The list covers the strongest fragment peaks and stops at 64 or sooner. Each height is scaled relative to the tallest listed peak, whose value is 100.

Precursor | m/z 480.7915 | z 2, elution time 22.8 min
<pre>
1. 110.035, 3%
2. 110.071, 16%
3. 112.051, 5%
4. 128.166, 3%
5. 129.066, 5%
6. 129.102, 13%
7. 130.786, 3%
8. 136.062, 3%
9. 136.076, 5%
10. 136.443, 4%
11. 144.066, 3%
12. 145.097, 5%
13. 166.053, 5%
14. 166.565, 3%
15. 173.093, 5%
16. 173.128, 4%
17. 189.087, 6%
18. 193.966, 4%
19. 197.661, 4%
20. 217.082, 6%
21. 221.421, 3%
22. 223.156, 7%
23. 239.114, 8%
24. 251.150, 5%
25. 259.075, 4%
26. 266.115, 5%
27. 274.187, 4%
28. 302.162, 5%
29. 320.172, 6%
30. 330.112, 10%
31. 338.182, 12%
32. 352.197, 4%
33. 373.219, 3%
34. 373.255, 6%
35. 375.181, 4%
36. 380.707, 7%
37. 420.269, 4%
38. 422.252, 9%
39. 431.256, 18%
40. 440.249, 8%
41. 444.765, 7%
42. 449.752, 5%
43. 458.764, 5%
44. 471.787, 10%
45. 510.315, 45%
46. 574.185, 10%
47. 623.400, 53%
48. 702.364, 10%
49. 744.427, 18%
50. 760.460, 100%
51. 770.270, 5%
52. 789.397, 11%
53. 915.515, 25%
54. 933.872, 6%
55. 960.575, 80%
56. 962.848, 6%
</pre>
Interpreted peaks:
- imm. H, 110.071
- a2, 173.128
- internal-HL-CO, 223.156
- internal-TH, 239.114
- internal-HL, 251.150
- b3-H2O, 320.172
- b3, 338.182
- internal-THL, 352.197
- y3, 373.255
- b7++, 422.252
- y7++, 431.256
- precursor-H2O++, 471.787
- y4, 510.315
- y5, 623.400
- b6, 744.427
- y6, 760.460
- precursor, 960.575
Sequence: VTHLHRVV
Conf.: confident
Formula: C43H73N15O10
Calculated monoisotopic mass: 959.5665 Da
Precursor error: +2.0 ppm
Explained intensity: 63%
Bond coverage: 7 of 7
Taxon: Homo sapiens

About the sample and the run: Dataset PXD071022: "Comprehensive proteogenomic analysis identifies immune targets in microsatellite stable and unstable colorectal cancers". Sample origin: Homo sapiens. Undigested sample; no protease applied. The experiment used Orbitrap Ascend as its mass spectrometer.